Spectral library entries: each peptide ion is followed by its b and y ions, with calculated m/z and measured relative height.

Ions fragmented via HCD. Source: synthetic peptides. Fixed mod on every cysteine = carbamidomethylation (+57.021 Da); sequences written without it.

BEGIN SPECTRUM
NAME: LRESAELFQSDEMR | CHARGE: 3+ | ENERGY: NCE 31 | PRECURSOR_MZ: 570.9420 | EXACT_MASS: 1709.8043
No.,mass,abundance,assignment
1,175.119,11,y_1
2,270.192,1,b_2
3,306.159,15,y_2
4,343.677,4,b_6^2
5,383.163,4,y_6^2
6,400.219,6,b_7^2
7,435.202,15,y_3
8,550.229,17,y_4
9,557.304,9,b_5
10,637.261,82,y_5
11,686.347,95,b_6
12,765.320,67,y_6
13,799.431,100,b_7
14,912.388,25,y_7
15,946.499,25,b_8
16,1025.472,1,y_8
17,1074.558,2,b_9
END SPECTRUM

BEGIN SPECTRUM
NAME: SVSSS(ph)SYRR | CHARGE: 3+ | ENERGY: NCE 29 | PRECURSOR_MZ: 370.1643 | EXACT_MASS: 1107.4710
No.,mass,abundance,assignment
1,175.119,100,y_1
2,187.108,77,b_2
3,247.645,12,y_3^2
4,291.161,45,y_4^2
5,461.693,51,y_7^2
6,581.315,23,y_4
END SPECTRUM

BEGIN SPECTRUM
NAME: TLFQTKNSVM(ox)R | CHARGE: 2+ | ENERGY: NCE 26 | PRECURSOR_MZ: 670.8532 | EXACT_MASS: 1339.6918
No.,mass,abundance,assignment
1,175.119,5,y_1
2,215.139,24,b_2
3,322.154,3,y_2
4,362.207,10,b_3
5,421.223,2,y_3
6,426.224,2,y_7^2
7,490.266,21,b_4
8,508.255,7,y_4
9,563.787,100,y_9^2
10,591.314,8,b_5
11,620.329,10,y_10^2
12,622.298,25,y_5
13,719.409,3,b_6
14,750.393,17,y_6
15,833.452,5,b_7
16,851.440,33,y_7
17,920.484,2,b_8
18,979.499,20,y_8
19,1126.567,17,y_9
20,1166.587,2,b_10
END SPECTRUM

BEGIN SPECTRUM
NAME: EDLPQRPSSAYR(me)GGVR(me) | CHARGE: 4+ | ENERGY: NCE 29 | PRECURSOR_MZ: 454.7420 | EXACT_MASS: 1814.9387
No.,mass,abundance,assignment
1,189.135,1,y_1
2,245.077,4,b_2
3,402.246,2,y_4
4,411.899,5,y_11^3
5,454.585,22,y_12^3
6,486.936,100,y_13^3
7,490.767,1,y_9^2
8,524.630,14,y_14^3
9,539.294,7,y_10^2
10,562.973,5,y_15^3
END SPECTRUM

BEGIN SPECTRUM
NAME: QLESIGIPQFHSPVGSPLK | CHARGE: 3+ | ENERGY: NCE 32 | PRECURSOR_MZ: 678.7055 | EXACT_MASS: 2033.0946
No.,mass,abundance,assignment
1,147.113,9,y_1
2,242.150,13,b_2
3,260.197,2,y_2
4,357.250,11,y_3
5,371.193,4,b_3
6,461.261,3,y_9^2
7,501.303,4,y_5
8,534.795,3,y_10^2
9,598.825,3,y_11^2
10,628.330,3,b_6
11,647.351,100,y_12^2
12,697.424,19,y_7
13,703.893,4,y_13^2
14,732.404,18,y_14^2
15,784.456,17,y_8
16,788.946,4,y_15^2
17,832.462,6,y_16^2
18,887.960,1,b_17^2
19,896.983,7,y_17^2
20,921.515,12,y_9
21,1068.584,9,y_10
22,1196.642,2,y_11
23,1293.695,21,y_12
END SPECTRUM

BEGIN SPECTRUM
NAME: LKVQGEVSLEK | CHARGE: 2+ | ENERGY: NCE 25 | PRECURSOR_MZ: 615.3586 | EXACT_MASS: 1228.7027
No.,mass,abundance,assignment
1,147.113,11,y_1
2,242.186,55,b_2
3,276.155,8,y_2
4,341.255,20,b_3
5,389.239,3,y_3
6,469.313,6,b_4
7,476.271,8,y_4
8,494.769,3,y_9^2
9,558.817,39,y_10^2
10,575.340,7,y_5
11,655.377,3,b_6
12,704.383,3,y_6
13,754.446,5,b_7
14,761.404,31,y_7
15,841.478,3,b_8
16,889.463,39,y_8
17,954.562,5,b_9
18,988.531,100,y_9
19,1083.604,9,b_10
20,1116.626,1,y_10
END SPECTRUM

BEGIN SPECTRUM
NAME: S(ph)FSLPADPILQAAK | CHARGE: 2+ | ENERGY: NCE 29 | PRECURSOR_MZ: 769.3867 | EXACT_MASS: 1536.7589
No.,mass,abundance,assignment
1,147.113,1,y_1
2,218.150,1,y_2
3,289.187,2,y_3
4,315.074,16,b_2
5,402.106,18,b_3
6,512.295,17,y_10^2
7,530.330,3,y_5
8,568.837,7,y_11^2
9,740.466,21,y_7
10,855.493,5,y_8
11,926.531,4,y_9
12,1023.583,100,y_10
13,1136.667,5,y_11
14,1223.699,2,y_12
END SPECTRUM

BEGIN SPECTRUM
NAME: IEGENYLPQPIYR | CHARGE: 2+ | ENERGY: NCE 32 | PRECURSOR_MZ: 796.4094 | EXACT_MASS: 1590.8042
No.,mass,abundance,assignment
1,175.119,5,y_1
2,243.134,11,b_2
3,300.155,6,b_3
4,338.182,3,y_2
5,387.219,1,y_6^2
6,429.198,2,b_4
7,543.241,1,b_5
8,548.319,16,y_4
9,676.378,3,y_5
10,706.304,4,b_6
11,773.430,100,y_6
12,886.515,25,y_7
13,1049.578,11,y_8
14,1163.621,12,y_9
15,1292.663,2,y_10
16,1349.685,12,y_11
17,1478.727,2,y_12
END SPECTRUM

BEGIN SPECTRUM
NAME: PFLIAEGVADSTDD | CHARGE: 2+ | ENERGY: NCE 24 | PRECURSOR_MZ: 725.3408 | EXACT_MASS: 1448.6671
No.,mass,abundance,assignment
1,134.045,41,y_1
2,245.128,24,b_2
3,249.072,82,y_2
4,350.119,29,y_3
5,358.213,59,b_3
6,437.151,24,y_4
7,471.297,41,b_4
8,542.334,47,b_5
9,552.178,18,y_5
10,623.216,100,y_6
11,671.376,41,b_6
12,728.398,53,b_7
13,779.305,24,y_8
14,827.466,94,b_8
15,898.503,41,b_9
16,908.348,18,y_9
17,979.385,29,y_10
18,1013.530,47,b_10
END SPECTRUM

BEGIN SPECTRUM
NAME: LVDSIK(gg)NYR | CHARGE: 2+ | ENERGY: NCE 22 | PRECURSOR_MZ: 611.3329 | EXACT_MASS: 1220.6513
No.,mass,abundance,assignment
1,175.119,7,y_1
2,213.160,41,b_2
3,328.187,21,b_3
4,338.182,5,y_2
5,404.227,2,y_5^2
6,415.219,7,b_4
7,447.743,6,y_6^2
8,452.225,19,y_3
9,505.257,62,y_7^2
10,528.303,7,b_5
11,554.791,19,y_8^2
12,694.363,44,y_4
13,770.441,11,b_6
14,807.447,15,y_5
15,884.484,3,b_7
16,894.479,27,y_6
17,1009.506,100,y_7
18,1047.547,5,b_8
19,1108.575,4,y_8
END SPECTRUM

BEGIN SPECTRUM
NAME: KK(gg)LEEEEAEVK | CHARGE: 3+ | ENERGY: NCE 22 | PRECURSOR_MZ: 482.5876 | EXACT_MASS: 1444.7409
No.,mass,abundance,assignment
1,147.113,15,y_1
2,223.634,1,y_4^2
3,242.666,5,b_3^2
4,246.181,39,y_2
5,288.155,4,y_5^2
6,307.187,28,b_4^2
7,352.677,11,y_6^2
8,371.240,6,b_2
9,371.708,46,b_5^2
10,375.224,18,y_3
11,417.198,11,y_7^2
12,436.230,51,b_6^2
13,446.261,75,y_4
14,481.719,5,y_8^2
15,484.324,24,b_3
16,500.751,33,b_7^2
17,536.269,12,b_8^2
18,538.261,2,y_9^2
19,575.304,100,y_5
20,600.791,20,b_9^2
21,613.367,46,b_4
22,650.325,8,b_10^2
23,659.330,5,y_10^2
24,704.346,78,y_6
25,742.409,34,b_5
26,833.389,39,y_7
27,871.452,16,b_6
28,962.431,3,y_8
29,1000.495,2,b_7
30,1200.574,2,b_9
END SPECTRUM

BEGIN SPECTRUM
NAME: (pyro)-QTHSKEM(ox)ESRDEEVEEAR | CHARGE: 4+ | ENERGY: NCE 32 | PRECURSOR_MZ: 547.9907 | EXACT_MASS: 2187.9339
No.,mass,abundance,assignment
1,175.119,19,y_1
2,213.087,4,b_2
3,246.156,75,y_2
4,252.624,2,y_4^2
5,283.140,4,b_5^2
6,302.158,7,y_5^2
7,347.661,7,b_6^2
8,350.146,27,b_3
9,375.199,49,y_3
10,405.180,2,b_10^3
11,421.179,2,b_7^2
12,437.178,9,b_4
13,443.523,9,b_11^3
14,485.700,2,b_8^2
15,486.537,10,b_12^3
16,499.216,5,y_12^3
17,504.241,100,y_4
18,529.551,49,b_13^3
19,562.574,10,b_14^3
20,565.273,7,b_5
21,566.765,2,y_9^2
22,584.928,13,y_14^3
23,603.310,28,y_5
24,605.588,10,b_15^3
25,610.281,25,y_10^2
26,613.939,61,y_15^3
27,648.602,6,b_16^3
28,659.625,7,y_16^3
29,664.780,6,b_11^2
30,674.802,26,y_11^2
31,694.315,3,b_6
32,729.302,10,b_12^2
33,732.352,4,y_6
34,748.320,13,y_12^2
35,793.823,67,b_13^2
36,812.841,12,y_13^2
37,843.357,17,b_14^2
38,861.395,4,y_7
39,876.889,2,y_14^2
40,907.879,8,b_15^2
41,972.400,2,b_16^2
END SPECTRUM

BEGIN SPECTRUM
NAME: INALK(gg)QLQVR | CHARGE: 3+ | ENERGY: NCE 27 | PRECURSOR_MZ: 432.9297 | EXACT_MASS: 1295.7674
No.,mass,abundance,assignment
1,175.119,25,y_1
2,201.627,1,y_3^2
3,228.134,45,b_2
4,258.169,4,y_4^2
5,274.187,35,y_2
6,299.171,47,b_3
7,322.198,1,y_5^2
8,327.700,6,b_5^2
9,391.730,2,b_6^2
10,402.246,100,y_3
11,412.255,8,b_4
12,443.267,56,y_6^2
13,448.272,2,b_7^2
14,499.809,49,y_7^2
15,515.330,91,y_4
16,535.327,55,y_8^2
17,592.349,37,y_9^2
18,643.389,91,y_5
19,654.393,5,b_5
20,782.452,8,b_6
21,885.526,33,y_6
22,895.536,4,b_7
23,998.611,9,y_7
END SPECTRUM

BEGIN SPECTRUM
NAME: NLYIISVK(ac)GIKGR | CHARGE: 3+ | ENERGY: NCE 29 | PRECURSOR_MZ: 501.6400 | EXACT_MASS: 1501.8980
No.,mass,abundance,assignment
1,175.119,3,y_1
2,228.134,34,b_2
3,232.140,4,y_2
4,350.727,5,y_6^2
5,360.235,4,y_3
6,391.198,28,b_3
7,443.777,45,y_8^2
8,500.319,92,y_9^2
9,530.341,29,y_5
10,556.861,49,y_10^2
11,638.393,100,y_11^2
12,700.446,24,y_6
13,799.515,12,y_7
14,886.547,49,y_8
15,999.631,23,y_9
END SPECTRUM